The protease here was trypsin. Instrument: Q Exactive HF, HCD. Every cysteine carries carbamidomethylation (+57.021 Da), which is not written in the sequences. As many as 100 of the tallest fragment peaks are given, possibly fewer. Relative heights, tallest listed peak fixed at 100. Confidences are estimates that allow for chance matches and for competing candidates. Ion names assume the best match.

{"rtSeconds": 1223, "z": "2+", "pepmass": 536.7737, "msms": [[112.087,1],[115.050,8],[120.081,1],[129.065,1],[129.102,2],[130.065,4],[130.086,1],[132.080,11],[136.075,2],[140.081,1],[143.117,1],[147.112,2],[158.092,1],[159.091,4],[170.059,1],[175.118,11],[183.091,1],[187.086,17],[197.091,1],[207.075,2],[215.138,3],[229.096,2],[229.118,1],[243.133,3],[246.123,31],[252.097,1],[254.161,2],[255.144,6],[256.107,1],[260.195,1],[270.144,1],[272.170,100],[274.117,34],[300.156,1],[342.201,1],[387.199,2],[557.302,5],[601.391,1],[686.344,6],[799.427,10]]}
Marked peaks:
112.087  imm. R-NH3
158.092  y1-NH3
159.091  imm. W
175.118  y1
215.138  int(LE-CO)
229.118  int(LD)
243.133  int(LE)
246.123  a2
254.161  y2-H2O
255.144  y2-NH3
256.107  b2-H2O
272.170  y2
274.117  b2
300.156  int(LEG)
387.199  b3
557.302  y5
686.344  b6
799.427  y7
Candidate peptides: {"SWLEGLDPR": "confident"}
Modifications: none | Elemental formula: C48H73N13O15 | Theoretical neutral mass: 1071.5349 Da | Share of listed intensity explained: 77% | Cleavages seen: 6 of 8 | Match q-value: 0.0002 | Neutral mass: 1071.533 Da | Stretches of unproven order: S1-W2, G5-L6